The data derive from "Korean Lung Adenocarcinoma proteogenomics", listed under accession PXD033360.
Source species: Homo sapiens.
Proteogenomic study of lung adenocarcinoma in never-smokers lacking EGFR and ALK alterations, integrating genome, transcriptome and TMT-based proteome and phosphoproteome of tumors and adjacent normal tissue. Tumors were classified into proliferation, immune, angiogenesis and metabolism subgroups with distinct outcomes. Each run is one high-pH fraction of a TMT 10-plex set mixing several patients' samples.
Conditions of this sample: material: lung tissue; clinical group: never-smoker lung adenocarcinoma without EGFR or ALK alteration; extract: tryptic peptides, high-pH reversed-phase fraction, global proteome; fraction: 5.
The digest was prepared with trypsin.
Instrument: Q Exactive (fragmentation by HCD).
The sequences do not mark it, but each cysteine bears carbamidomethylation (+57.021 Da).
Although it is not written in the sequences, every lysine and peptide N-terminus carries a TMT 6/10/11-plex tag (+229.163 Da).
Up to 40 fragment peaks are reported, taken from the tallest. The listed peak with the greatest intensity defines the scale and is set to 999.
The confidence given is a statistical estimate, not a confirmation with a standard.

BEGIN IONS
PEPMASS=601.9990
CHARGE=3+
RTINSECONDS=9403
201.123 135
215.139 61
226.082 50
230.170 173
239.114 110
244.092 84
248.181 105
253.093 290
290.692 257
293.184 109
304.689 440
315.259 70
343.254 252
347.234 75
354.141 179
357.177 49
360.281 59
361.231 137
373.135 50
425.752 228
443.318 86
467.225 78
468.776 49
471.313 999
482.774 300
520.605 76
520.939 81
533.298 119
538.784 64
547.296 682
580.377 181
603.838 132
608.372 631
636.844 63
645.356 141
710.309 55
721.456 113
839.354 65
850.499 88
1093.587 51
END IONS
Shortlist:
#1 LQHLENELTHDII, probability 99%
Modifications: only the fixed ones; Molecular formula: C77[13C]4H131N20[15N]O25; Intensity explained: 82%; Bond coverage: 8 of 12; Protein: Alpha-1-antitrypsin (SERPINA1, P01009); Position in protein: 284-296; Measured neutral mass: 1802.975 Da; Peptide ends: one end was not made by the enzyme
Explained peaks: 471.313: b2, 547.296: b7 2+, 608.372: b3, 304.689: b3 2+, 482.774: b6 2+, 253.093: internal HD, 343.254: b1, 425.752: b5 2+, 580.377: a3, 354.141: internal THD, 230.170: tag ion, 645.356: b9-H2O 2+, 361.231: b4 2+, 603.838: b8 2+, 721.456: b4, 239.114: internal TH, 850.499: b5, 443.318: a2, 244.092: internal EN, 467.225: internal LTHD, 315.259: a1, 538.784: b7-NH3 2+, 215.139: internal LT, 1093.587: b7, 226.082: internal EN-H2O, 373.135: internal ENE, 357.177: internal LEN